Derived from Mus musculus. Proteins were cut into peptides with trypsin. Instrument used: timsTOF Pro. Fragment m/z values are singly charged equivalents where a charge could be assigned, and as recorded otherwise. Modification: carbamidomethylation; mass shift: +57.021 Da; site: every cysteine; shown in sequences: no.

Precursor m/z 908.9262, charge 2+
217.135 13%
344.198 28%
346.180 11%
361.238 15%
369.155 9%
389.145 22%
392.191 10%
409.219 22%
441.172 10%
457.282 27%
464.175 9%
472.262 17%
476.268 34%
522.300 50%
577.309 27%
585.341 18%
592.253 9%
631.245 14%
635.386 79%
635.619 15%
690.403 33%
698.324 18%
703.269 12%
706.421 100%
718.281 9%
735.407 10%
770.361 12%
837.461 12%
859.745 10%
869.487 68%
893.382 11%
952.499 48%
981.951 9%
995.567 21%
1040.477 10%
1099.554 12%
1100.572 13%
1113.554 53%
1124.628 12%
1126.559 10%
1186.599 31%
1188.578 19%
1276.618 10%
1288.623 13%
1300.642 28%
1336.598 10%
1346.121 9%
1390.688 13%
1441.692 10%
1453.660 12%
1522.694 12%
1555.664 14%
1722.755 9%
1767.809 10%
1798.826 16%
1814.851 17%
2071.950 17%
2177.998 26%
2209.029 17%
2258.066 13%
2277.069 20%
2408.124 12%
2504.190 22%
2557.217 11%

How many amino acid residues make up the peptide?
A total of 15 residues.

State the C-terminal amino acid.
Lysine, K.

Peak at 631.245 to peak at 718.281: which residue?
The match is serine (S): gap 87.036, residue mass 87.032.

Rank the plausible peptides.
MEQQNSFDFLTDITK
P(correct): 0.99

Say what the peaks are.
  361.24 y3
  476.27 y4
  577.31 y5
  690.40 y6
  837.46 y7
  952.50 y8
  1099.55 y9
  1186.60 y10
  1300.64 y11
  389.15 b3
  631.25 b5
  718.28 b6
  770.36 y13-NH3++
  464.18 internal NSFD

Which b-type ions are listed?
b3, b5 and b6.

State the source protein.
E3 ubiquitin-protein ligase TRIM69 (Trim69, Q80X56), residues 262 to 276.